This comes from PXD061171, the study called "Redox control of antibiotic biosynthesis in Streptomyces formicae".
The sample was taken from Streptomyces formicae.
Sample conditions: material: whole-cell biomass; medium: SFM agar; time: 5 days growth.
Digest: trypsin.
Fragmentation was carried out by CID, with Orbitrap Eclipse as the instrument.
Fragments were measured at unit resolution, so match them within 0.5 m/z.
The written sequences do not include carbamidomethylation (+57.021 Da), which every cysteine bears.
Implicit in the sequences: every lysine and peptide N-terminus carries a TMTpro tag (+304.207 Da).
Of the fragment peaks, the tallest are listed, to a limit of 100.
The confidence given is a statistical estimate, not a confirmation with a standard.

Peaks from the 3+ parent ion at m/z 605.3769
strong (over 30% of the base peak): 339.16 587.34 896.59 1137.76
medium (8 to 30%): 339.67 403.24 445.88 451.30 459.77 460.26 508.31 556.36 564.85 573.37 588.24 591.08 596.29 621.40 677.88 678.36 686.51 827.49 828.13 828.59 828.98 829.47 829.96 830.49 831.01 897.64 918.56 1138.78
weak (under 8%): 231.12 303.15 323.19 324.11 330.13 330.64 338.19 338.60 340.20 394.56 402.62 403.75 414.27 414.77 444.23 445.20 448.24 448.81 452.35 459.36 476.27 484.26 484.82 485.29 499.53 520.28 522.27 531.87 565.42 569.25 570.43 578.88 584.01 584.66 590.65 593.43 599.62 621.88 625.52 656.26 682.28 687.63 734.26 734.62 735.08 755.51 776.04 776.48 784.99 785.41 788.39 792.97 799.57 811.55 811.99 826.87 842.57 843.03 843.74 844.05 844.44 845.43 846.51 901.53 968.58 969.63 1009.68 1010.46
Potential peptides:
* RTDQLPIILLTAR: 0.99
Theoretical neutral mass: 1813.1110 Da
Mass error: -1.2 ppm
Explained intensity: 40%
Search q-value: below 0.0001
Measured neutral mass: 1813.109 Da
Order taken from the database: R1-D3, L10-T11, A12-R13
Matched peaks:
  339.16 b3^2+
  403.24 b4^2+
  448.81 y8^2+
  459.77 b5^2+
  460.26 y4
  508.31 b6^2+
  564.85 b7^2+
  573.37 y5
  621.40 b8^2+
  678.36 b9^2+
  686.51 y6
  687.63 y6 M+1
  784.99 b11^2+
  788.39 b4-NH3
  799.57 y7
  896.59 y8
  897.64 y8 M+1
  901.53 b5-NH3
  918.56 b5
  1009.68 y9
  1137.76 y10
  1138.78 y10 M+1